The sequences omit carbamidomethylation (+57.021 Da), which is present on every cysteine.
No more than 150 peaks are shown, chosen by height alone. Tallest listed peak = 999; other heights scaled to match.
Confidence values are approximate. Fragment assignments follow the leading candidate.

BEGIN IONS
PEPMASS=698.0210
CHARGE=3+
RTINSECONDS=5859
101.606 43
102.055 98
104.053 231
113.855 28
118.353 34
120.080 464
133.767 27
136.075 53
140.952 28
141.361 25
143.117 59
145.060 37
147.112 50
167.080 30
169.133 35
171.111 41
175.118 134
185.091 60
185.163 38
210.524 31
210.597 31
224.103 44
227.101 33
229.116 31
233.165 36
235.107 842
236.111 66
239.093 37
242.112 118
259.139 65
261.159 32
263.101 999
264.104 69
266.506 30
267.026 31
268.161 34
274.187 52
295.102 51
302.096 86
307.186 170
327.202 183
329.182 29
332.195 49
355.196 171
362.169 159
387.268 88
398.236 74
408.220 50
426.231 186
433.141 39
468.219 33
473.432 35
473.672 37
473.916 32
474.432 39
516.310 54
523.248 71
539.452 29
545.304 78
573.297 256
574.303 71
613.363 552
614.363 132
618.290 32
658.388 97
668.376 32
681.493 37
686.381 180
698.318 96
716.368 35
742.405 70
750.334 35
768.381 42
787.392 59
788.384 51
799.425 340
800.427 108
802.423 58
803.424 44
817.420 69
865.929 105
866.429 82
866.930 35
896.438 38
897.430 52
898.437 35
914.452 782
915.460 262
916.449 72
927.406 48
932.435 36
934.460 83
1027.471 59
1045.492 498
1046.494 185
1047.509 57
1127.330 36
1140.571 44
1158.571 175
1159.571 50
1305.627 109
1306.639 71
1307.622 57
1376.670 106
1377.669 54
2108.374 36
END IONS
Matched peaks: immonium E 102.055; immonium M 104.053; immonium F 120.080; internal GL-CO 143.117; internal SG 145.060; internal PS-H2O 167.080; internal GL 171.111; y1 175.118; internal PS 185.091; internal PSG-H2O 224.103; internal EP 227.101; internal FL-CO 233.165; a2 235.107; a2 M+1 236.111; internal PSG 242.112; internal FL 261.159; b2 263.101; b2 M+1 264.104; y2 274.187; internal N(+0.98)GE 302.096; y5^2 307.186; internal SGLA 329.182; internal LAF 332.195; internal PSGL 355.196; b3 362.169; y3 387.268; internal PSGLA 426.231; y4 516.310; y9^2 523.248; internal PSGLAF 573.297; internal PSGLAF M+1 574.303; y5 613.363; y5 M+1 614.363; y6 742.405; b8 787.392; y7 799.425; y7 M+1 800.427; y15^2 817.420; y16^2 865.929; y16^2 M+1 866.429; y16^2 M+2 866.930; y8-H2O 896.438; y8-NH3 897.430; y8-NH3 M+1 898.437; y8 914.452; y8 M+1 915.460; b9-H2O 916.449; b9 934.460; y9-H2O 1027.471; y9 1045.492; y9 M+1 1046.494; y10-H2O 1140.571; y10 1158.571; y10 M+1 1159.571; y11 1305.627; y11 M+1 1306.639; y12 1376.670; y12 M+1 1377.669
ID: DFVPSGLAFLMN(+0.98)GEPEIVR
Match confidence: secure
Competing matches: none close
Molecular formula: C95H146N22O29S; Mass error: +3.1 ppm; Backbone bonds with an ion: 15 of 18; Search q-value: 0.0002; Protein: Alkaline/neutral invertase (AXG93_2528s2080, A0A176WNW2); Position in protein: 161-179; Species: Marchantia polymorpha; Residues whose order the peaks leave open: D1-F2, S5-L7

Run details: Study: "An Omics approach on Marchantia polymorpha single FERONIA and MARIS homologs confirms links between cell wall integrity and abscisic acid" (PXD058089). The material is from Marchantia polymorpha. Conditions of this sample: run type: fraction series; material: thallus with rhizoids; pooled conditions: Tak-1, Tak-2, Mpfer-1, Mpmri-1; extract: strong cation exchange fractionation; fraction: SCX fraction 6. The enzyme used for digestion was trypsin. For these measurements the instrument was Q Exactive Plus and fragmentation was done by HCD.